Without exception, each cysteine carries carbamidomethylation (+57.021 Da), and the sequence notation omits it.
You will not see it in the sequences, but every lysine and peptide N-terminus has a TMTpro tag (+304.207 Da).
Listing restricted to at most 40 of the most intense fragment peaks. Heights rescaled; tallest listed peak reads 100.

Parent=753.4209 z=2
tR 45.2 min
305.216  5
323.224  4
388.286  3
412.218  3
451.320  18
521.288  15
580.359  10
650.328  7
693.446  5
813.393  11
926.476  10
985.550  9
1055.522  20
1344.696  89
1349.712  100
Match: TDEYLEK
Probability: 0.99
PTMs: only the fixed ones; Theoretical neutral mass: 1504.8270 Da; Precursor error: +0.2 ppm; Intensity explained: 36%; Cleavages seen: 5 of 6; Protein: Sphingomyelin phosphodiesterase 4 (SMPD4, Q9NXE4); Taxon: Homo sapiens
Fragment matches: [(1055.52, "b6+"), (451.32, "y1+"), (521.29, "b2+"), (813.39, "b4+"), (580.36, "y2+"), (926.48, "b5+"), (985.55, "y5+"), (650.33, "b3+"), (693.45, "y3+"), (305.22, "tag ion")]

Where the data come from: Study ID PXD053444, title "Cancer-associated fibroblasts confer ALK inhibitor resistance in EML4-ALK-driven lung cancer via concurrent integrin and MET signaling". This one is from Homo sapiens. Sample conditions: run type: fraction series; extract: whole proteome (no phospho-enrichment); tmt channels: vehicle (DMSO) or ALK inhibitor (AL1), monoculture or coculture with fibroblasts, 4 replicates each; fraction: 08. The peptides result from digestion with trypsin. Instrument for these spectra: Q Exactive.